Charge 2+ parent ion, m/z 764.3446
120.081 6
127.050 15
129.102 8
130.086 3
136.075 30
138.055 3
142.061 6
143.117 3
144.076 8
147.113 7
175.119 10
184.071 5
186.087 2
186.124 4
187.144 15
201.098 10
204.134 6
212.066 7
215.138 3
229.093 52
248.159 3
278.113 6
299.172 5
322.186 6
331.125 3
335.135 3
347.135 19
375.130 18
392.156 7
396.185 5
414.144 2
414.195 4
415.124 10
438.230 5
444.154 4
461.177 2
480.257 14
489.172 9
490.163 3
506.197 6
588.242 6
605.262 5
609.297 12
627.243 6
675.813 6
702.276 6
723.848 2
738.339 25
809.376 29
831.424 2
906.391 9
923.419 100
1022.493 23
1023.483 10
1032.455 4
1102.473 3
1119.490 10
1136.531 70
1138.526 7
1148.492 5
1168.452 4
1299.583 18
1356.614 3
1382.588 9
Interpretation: (cam)-NGYNVNAEESAFR
Assignment confidence: favoured
Measured neutral mass: 1526.675 Da
Fragment matches:
175.119,y1 +R
322.186,y2 +F
480.257,y4 +SA
609.297,y5 +E
738.339,y6 +E
809.376,y7 +A
923.419,y8 +N
1022.493,y9 +V
1136.531,y10 +N
1299.583,y11 +Y
1356.614,y12 +G
229.093,b2 +(cam)-NG
392.156,b3 +Y
506.197,b4 +N
605.262,b5 +V
396.185,y7-18^2+
906.391,y8-17
212.066,b2-17
375.130,b3-17
489.172,b4-17
588.242,b5-17
702.276,b6-17
144.076,a1
201.098,a2
186.087,int NA
278.113,int YN
335.135,int GYN
414.195,int VNAE
120.081,imm(F)
136.075,imm(Y)

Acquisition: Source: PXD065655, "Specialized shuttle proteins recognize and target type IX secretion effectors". The sample originates from Flavobacterium johnsoniae. Conditions of this sample: strain: CJ1827 (streptomycin-resistant derivative of ATCC 17061); material: cell lysate; medium: Casitone Yeast Extract (CYE); extract: anti-GFP co-immunoprecipitation after DSSO cross-linking. Proteolytic enzyme: trypsin. Spectrometer: Q Exactive Plus. The software merged each recognised isotope cluster into one peak at charge 1.